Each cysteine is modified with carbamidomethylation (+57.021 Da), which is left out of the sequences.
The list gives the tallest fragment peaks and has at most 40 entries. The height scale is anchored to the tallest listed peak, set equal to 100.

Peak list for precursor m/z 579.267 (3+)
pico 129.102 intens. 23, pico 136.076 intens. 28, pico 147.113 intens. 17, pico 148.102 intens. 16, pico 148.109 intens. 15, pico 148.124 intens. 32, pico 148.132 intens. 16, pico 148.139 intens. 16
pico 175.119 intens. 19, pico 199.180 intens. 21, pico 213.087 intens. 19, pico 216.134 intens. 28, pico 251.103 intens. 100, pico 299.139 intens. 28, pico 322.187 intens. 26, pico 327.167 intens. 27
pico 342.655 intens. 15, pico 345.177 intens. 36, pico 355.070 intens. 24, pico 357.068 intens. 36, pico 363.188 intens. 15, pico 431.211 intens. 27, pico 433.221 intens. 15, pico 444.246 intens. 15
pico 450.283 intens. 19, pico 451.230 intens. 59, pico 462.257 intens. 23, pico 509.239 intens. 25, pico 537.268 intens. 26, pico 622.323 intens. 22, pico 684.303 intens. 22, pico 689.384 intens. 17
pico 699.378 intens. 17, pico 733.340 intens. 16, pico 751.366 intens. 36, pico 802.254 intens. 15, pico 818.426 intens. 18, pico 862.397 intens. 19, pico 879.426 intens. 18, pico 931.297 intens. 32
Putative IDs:
#1 VPDPQM(ox)SM(ox)ENLVESK, 99%
Molecular formula: C71H118N18O28S2
Theoretical neutral mass: 1734.7804 Da
Share of listed intensity explained: 24%
Protein match: Phosphatidylinositol 3-kinase catalytic subunit type 3 (PIK3C3, Q8NEB9)
Position in protein: 255-269
Residues the ladder does not order: V1-Q5, S7-M8, N10-L11, E13-S14
Assigned peaks:
| m/z | ion |
|---|---|
| 129.102 | y1-H2O |
| 147.113 | y1 |
| 216.134 | y2-H2O |
| 345.177 | y3-H2O |
| 363.188 | y3 |
| 444.246 | y4-H2O |
| 462.257 | y4 |
| 537.268 | b5 |
| 684.303 | b6 |
| 689.384 | y6 |
| 818.426 | y7 |

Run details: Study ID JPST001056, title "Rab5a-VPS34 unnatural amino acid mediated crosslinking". Source organism: Homo sapiens. The sample: material: SDS-PAGE gel band of crosslinked product (~126 kDa); treatment: crosslinking with Rab5a(Q79L)-GTP carrying BrCO6K at position 84; crosslinking partner: VPS34 complex II. Digestion enzyme: trypsin. The data come from Orbitrap Fusion Lumos.